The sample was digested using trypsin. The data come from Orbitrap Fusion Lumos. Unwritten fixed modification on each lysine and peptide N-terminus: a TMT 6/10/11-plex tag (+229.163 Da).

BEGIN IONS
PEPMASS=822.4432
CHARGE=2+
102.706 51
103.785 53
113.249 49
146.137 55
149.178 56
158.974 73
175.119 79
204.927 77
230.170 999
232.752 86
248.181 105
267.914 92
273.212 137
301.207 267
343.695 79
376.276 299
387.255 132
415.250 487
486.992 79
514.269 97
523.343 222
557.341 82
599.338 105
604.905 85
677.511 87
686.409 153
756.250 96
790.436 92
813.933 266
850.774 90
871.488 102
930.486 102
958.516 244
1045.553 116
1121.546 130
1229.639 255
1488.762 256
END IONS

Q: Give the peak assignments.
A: 376.276 y1 +K | 523.343 y2 +F | 686.409 y3 +Y | 871.488 y5 +GQ | 958.516 y6 +S | 1045.553 y7 +S | 1229.639 y9 +PS | 301.207 b1 +A | 415.250 b2 +N | 599.338 b4 +PS | 1121.546 b9 | 273.212 a1 | 387.255 a2 | 813.933 precursor-NH3^2 | 230.170 tag ion

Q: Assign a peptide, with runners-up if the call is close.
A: ANPSSSGQYFK
Posterior probability: 0.99

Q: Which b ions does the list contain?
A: b1, b2, b4 and b9.

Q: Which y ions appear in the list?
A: y1, y2, y3, y5, y6, y7 and y9.

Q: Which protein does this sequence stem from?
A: Serine/threonine-protein phosphatase 4 regulatory subunit 1 (PPP4R1, A0A8P0TUT6), residues 387 to 397 (shared; other genes: 1).